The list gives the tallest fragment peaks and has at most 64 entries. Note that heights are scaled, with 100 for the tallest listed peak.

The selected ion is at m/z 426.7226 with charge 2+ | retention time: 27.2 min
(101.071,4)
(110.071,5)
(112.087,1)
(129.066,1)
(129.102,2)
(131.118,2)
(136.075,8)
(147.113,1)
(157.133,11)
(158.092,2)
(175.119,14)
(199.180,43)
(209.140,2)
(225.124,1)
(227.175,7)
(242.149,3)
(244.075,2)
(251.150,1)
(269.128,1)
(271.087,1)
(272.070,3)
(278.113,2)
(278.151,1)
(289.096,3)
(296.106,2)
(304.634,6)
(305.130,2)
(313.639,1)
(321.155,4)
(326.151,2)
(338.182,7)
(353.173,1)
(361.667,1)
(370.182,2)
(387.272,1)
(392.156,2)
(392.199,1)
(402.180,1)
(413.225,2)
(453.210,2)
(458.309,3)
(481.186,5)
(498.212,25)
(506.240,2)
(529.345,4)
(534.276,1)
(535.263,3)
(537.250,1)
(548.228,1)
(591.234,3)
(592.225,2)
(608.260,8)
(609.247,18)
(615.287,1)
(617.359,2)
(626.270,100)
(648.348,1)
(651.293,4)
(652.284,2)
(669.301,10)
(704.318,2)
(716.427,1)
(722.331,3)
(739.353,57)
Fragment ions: 626.27 is y5, 739.35 is y6, 199.18 is a2, 498.21 is y3, 609.25 is y5-NH3, 175.12 is y1, 136.08 is immonium Y, 227.18 is b2, 481.19 is y3-NH3, 101.07 is internal AG-CO, 242.15 is internal IAG, 722.33 is y6-NH3, 370.18 is y6++, 158.09 is y1-NH3, 129.07 is internal AG, 313.64 is y5++, 112.09 is immonium R-NH3, 361.67 is y6-NH3++
Ranking:
- LIAGYC(cam)R (prob. 75%)
- LIAGC(cam)YR (prob. 10%)
Precursor neutral mass: 851.431 Da

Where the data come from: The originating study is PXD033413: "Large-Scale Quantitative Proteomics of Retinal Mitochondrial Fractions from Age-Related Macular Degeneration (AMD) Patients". In terms of species, the sample is from Homo sapiens. Proteins were subjected to digestion with trypsin. Instrument for these spectra: Orbitrap Fusion Lumos.